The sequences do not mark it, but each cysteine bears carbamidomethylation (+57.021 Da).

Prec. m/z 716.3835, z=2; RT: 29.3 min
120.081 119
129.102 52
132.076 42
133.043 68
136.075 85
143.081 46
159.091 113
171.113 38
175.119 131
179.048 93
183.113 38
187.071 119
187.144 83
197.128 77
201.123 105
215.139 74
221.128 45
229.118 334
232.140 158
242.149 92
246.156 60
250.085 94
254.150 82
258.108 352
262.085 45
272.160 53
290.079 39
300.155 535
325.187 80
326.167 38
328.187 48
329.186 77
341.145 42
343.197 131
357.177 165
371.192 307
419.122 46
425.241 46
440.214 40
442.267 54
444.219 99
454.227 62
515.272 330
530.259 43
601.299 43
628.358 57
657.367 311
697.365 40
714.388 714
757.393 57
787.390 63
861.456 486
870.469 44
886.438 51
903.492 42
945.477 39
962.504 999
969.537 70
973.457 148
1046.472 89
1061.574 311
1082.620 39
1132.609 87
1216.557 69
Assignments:
175.119  y(1)+ +R
246.156  y(2)+ +A
657.367  y(6)+
714.388  y(7)+ +G
861.456  y(8)+ +F
962.504  y(9)+ +T
1061.574  y(10)+ +V
1132.609  y(11)+ +A
229.118  b(2)+ +LD
300.155  b(3)+ +A
371.192  b(4)+ +A
697.365  y(7)-NH3+
945.477  y(9)-NH3+
757.393  b(8)-H2O+
201.123  a(2)+
272.160  a(3)+
343.197  a(4)+
143.081  int. AA
171.113  int. AV
187.071  int. DA
242.149  int. AAV
258.108  int. DAA
357.177  int. DAAV
120.081  Imm-F
Top candidate: LDAAVTFGPSQVAR
Certainty: almost certain, 99%
PTMs: none
Chemical formula: C63H102N18O20
Share of listed intensity explained: 66%
Bonds covered: 9 of 13
Protein: Arylsulfatase A (ARSA, P15289)
Organism: Homo sapiens
Stretches of unproven order: L1-D2, P9-V12

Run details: This one is from Homo sapiens. Sample conditions: material: urine; clinical group: healthy; extract: protein fraction (ultrafiltration retentate, digested); fraction: fraction 3-5; method: LC-MS/MS, Q Exactive. Fragmentation | HCD.